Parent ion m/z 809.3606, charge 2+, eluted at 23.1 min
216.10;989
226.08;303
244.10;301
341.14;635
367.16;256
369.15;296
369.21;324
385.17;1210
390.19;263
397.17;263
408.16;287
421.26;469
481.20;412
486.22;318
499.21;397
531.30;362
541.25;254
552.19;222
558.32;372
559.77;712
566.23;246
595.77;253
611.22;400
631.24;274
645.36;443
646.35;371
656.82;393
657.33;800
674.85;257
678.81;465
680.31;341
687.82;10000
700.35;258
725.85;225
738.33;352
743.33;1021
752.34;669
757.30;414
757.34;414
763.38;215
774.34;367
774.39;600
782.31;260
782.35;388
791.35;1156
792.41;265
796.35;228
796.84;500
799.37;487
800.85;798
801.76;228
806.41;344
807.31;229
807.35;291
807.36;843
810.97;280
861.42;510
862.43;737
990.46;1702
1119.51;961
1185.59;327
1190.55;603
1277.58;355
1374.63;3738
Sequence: NEPSAEESESHFVR
Certainty: 99%
Alternatives: none found
Mods: none; Elemental formula: C67H100N20O27; Mass error: -0.0 ppm; Intensity explained: 64%; Backbone bonds with an ion: 10 of 13; Measured neutral mass: 1616.707 Da
Peak annotations:
- 421.26: y3
- 558.32: y4
- 774.39: y6
- 861.42: y7
- 990.46: y8
- 1119.51: y9
- 1190.55: y10
- 595.77: y10^2
- 1277.58: y11
- 1374.63: y12
- 687.82: y12^2
- 752.34: y13^2
- 244.10: b2
- 341.14: b3
- 499.21: b5
- 757.30: b7
- 678.81: y12-H2O^2
- 743.33: y13-H2O^2
- 226.08: b2-H2O
- 481.20: b5-H2O
- 216.10: a2
- 800.85: parent-NH3^2
- 385.17: internal EPSA

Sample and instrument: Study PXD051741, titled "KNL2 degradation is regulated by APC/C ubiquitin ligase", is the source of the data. Derived from Arabidopsis thaliana. Experimental condition: extract: IgG bead affinity purification, in-gel tryptic digest. The digesting enzyme was trypsin. Tandem mass spectra were obtained on maXis.